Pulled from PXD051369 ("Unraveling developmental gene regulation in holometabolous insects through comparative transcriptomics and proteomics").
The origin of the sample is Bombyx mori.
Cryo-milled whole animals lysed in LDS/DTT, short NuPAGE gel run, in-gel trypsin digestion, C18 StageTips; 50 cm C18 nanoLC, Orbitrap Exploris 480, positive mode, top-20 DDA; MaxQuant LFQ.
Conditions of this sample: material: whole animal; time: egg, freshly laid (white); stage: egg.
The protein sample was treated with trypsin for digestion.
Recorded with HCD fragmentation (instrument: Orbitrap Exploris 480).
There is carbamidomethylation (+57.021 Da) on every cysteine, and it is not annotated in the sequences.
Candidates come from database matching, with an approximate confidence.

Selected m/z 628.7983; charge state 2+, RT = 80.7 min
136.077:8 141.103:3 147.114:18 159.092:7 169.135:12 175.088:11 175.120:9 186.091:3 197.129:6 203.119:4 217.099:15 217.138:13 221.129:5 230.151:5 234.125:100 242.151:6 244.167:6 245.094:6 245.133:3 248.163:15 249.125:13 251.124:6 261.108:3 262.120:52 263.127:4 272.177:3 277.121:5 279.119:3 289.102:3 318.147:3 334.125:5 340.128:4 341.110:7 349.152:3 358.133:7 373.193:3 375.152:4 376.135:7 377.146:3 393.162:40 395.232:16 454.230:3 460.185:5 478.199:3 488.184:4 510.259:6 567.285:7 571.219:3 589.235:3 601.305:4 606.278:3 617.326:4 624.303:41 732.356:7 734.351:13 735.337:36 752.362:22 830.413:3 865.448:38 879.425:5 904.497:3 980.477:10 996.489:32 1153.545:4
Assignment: FETFDEVVDR (confidence 90%)
Elemental formula: C56H81N13O20
Theoretical neutral mass: 1255.5721 Da
Backbone bonds with an ion: 5 of 9
Organism: Bombyx mori
Neutral mass: 1255.582 Da
Order taken from the database: F1-E2, E6-D9
Peak annotations:
249.13,a2
980.48,y8
175.12,y1
732.36,y6
277.12,b2
879.43,y7
617.33,y5